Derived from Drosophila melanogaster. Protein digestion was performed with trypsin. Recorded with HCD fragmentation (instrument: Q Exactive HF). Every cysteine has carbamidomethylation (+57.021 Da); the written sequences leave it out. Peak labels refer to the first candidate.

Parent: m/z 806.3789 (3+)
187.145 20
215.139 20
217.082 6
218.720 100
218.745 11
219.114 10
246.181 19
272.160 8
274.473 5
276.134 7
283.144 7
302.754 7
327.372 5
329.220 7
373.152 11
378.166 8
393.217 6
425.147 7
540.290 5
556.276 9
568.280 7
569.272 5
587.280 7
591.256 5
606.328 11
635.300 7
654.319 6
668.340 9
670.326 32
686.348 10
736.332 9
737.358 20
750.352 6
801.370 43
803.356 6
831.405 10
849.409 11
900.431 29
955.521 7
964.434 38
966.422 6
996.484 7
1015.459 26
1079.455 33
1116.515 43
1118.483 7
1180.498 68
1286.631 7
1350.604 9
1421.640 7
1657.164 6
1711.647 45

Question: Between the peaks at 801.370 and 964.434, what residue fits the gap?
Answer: A residue mass of 163.063, that of tyrosine (Y), matches the observed gap of 163.064.

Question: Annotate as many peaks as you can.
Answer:
  246.181 y(2) +VK
  393.217 y(3) +M[+15.9949]
  556.276 y(4) +Y
  670.326 y(5) +N
  801.370 y(6) +M
  964.434 y(7) +Y
  1079.455 y(8) +D
  1180.498 y(9) +T
  1350.604 y(11) +GI
  1421.640 y(12) +A
  215.139 b(2) +LT
  587.280 b(5) +WAD
  686.348 b(6) +V
  849.409 b(7) +Y
  996.484 b(8) +F
  329.220 y(3)-CH4SO
  606.328 y(5)-CH4SO
  900.431 y(7)-CH4SO
  1015.459 y(8)-CH4SO
  569.272 b(5)-H2O
  668.340 b(6)-H2O
  831.405 b(7)-H2O
  187.145 a(2)
  217.082 TD internal
  219.114 FA internal
  272.160 GIT internal
  276.134 FAG internal
  373.152 WAD internal
  378.166 DVY internal
  425.147 NYM[+15.9949] internal

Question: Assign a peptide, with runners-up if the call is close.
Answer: LTWADVYFAGITDYMNYM[+15.9949]VK, very strong, 99%

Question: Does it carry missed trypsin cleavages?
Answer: Count: 0.

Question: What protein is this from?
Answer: Glutathione S-transferase S1 (GstS1, P41043), residues 195 to 214.

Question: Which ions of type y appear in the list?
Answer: y2, y3, y4, y5, y6, y7, y8, y9, y11 and y12.